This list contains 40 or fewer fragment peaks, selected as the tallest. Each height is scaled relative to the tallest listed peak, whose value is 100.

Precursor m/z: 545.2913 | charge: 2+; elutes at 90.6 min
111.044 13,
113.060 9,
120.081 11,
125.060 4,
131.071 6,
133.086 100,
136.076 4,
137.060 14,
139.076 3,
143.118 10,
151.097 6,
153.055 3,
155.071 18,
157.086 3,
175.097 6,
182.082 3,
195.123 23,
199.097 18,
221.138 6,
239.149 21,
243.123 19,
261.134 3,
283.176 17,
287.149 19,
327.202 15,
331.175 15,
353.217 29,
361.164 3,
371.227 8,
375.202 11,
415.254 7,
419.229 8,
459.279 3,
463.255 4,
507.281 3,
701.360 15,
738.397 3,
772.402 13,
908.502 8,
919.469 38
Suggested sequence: GIFASRLYY
Estimated confidence: 99%
Chemical formula: C53H76N12O13 | Intensity explained: 19% | Source protein: DNA dC->dU-editing enzyme APOBEC-3H (APOBEC3H, Q6NTF7)
Ion assignments: 919.469 = y(7) | 701.360 = y(5) | 772.402 = y(6) | 120.081 = immonium F | 143.118 = a(2) | 908.502 = b(8) | 136.076 = immonium Y | 182.082 = y(1)

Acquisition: Organism: Homo sapiens. No protease step here; the peptides were measured undigested. Instrument for these spectra: Orbitrap Ascend.